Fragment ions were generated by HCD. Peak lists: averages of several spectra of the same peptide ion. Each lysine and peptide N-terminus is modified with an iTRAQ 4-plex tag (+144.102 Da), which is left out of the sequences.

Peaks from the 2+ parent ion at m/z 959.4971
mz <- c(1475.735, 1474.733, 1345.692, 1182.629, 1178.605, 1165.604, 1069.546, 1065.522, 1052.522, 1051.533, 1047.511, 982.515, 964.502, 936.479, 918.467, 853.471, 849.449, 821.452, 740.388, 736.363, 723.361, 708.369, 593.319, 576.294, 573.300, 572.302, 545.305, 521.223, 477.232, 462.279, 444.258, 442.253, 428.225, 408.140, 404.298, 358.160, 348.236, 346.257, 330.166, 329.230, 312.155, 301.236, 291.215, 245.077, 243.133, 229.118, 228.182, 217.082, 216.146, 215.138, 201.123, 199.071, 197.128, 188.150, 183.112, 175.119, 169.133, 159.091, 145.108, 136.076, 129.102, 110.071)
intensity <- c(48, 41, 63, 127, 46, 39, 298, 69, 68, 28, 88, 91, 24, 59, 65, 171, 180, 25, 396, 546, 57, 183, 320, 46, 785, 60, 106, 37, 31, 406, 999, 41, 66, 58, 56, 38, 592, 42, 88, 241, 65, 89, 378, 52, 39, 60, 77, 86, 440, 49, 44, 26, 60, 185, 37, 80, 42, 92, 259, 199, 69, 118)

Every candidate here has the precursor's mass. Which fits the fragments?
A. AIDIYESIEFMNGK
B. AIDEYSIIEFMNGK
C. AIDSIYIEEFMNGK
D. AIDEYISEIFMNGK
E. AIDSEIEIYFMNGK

Candidate D.

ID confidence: 99%
Ion assignments:
  136.076 imm(Y)
  145.108 whole tag
  183.112 internal IS-18
  188.150 a1
  199.071 internal SE-18
  201.123 internal IS
  215.138 internal EI-28
  216.146 b1
  217.082 internal SE
  229.118 internal ID
  243.133 internal EI
  245.077 internal DE
  291.215 y1
  301.236 a2
  312.155 internal ISE-18
  329.230 b2
  330.166 internal ISE
  348.236 y2
  358.160 internal IDE
  408.140 internal DEY
  444.258 b3
  462.279 y3
  477.232 internal SEIF
  521.223 internal IDEY
  545.305 a4
  573.300 b4
  576.294 y4-17
  593.319 y4
  708.369 a5
  723.361 y5-17
  736.363 b5
  740.388 y5
  821.452 a6
  849.449 b6
  853.471 y6
  918.467 b7-18
  936.479 b7
  964.502 y7-18
  982.515 y7
  1047.511 b8-18
  1051.533 y8-18
  1052.522 y8-17
  1065.522 b8
  1069.546 y8
  1165.604 y9-17
  1178.605 b9
  1182.629 y9
  1345.692 y10
  1474.733 y11
  1475.735 y11 iso1